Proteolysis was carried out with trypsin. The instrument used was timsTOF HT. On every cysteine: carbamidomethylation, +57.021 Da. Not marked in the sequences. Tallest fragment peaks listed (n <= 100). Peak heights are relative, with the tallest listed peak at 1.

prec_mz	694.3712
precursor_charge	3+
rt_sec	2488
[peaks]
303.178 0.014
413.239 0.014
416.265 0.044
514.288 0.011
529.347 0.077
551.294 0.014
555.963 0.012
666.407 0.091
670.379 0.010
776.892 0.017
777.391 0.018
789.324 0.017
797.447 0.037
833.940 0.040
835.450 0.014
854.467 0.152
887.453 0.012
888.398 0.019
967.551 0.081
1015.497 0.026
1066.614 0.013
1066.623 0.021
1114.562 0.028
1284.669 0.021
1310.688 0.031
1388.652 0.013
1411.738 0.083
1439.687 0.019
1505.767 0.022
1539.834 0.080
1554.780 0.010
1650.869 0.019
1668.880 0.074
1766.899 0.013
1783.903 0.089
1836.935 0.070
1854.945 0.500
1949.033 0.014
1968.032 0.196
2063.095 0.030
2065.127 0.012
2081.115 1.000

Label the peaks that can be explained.
303.178: y3+; 413.239: b4+; 416.265: y4+; 529.347: y5+; 666.407: y6+; 670.379: b6+; 776.892: b14++; 777.391: b14++ isotope; 797.447: y7+; 854.467: y8+; 967.551: y9+; 1015.497: b9+; 1066.623: y10+; 1114.562: b10+; 1284.669: b12+; 1310.688: y12+; 1411.738: y13+; 1539.834: y14+; 1650.869: y15-H2O+; 1668.880: y15+; 1783.903: y16+; 1836.935: y17-H2O+; 1854.945: y17+; 1968.032: y18+; 2081.115: precursor+

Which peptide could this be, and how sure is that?
IIADEKTDEVLGMHIIGAR (almost certain, 99%)

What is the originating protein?
Dihydrolipoyl dehydrogenase (lpdA, A0A3M7TIV1), residues 399 to 417.

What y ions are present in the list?
y3, y4, y5, y6, y7, y8, y9, y10, y12, y13, y14, y15, y16, y17 and y18.

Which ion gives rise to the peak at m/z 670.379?
m/z: 670.379 | Ion: b6+ | Description: the first 6 residues (IIADEK), charge 1+